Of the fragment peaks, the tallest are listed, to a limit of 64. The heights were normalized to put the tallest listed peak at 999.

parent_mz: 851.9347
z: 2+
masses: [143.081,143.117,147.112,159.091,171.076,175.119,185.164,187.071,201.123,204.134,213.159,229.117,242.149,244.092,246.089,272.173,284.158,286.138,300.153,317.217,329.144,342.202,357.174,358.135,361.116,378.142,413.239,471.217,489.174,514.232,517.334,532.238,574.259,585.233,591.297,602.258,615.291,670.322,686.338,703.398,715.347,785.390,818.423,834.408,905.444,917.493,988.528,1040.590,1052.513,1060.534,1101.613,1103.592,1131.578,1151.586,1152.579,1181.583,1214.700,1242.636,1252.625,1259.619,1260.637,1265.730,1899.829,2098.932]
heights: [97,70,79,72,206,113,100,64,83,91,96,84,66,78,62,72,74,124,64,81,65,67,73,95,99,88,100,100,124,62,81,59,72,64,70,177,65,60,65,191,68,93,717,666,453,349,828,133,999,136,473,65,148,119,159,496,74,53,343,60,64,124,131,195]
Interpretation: MNDQLIAVN[Deamidated]GESLLGK (high, 99%)
PTMs: deamidation on N9 | Elemental formula: C72H123N19O26S | Precursor error: -3.5 ppm | Bond coverage: 12 of 15 | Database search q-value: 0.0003 | Taxon: Homo sapiens
Annotated peaks:
mz,ion
988.528,y10+
818.423,y8+
1101.613,y11+
917.493,y9+
703.398,y7+
602.258,b5+
489.174,b4+
286.138,internal AVN[Deamidated]
471.217,internal NDQL
361.116,b3+
358.135,internal NDQ
204.134,y2+
317.217,y3+
517.334,y5+
147.112,y1+
1214.700,y12+
357.174,internal DQL
574.259,a5+
715.347,b6+
585.233,b5-NH3+
246.089,b2+

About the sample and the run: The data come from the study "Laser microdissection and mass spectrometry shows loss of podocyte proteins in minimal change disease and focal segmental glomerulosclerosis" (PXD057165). The specimen is from Homo sapiens. The sample: material: kidney glomeruli (laser-microdissected, FFPE biopsy); clinical group: membranous nephropathy. Digestion enzyme: trypsin. Measurements were performed with Q Exactive as the instrument.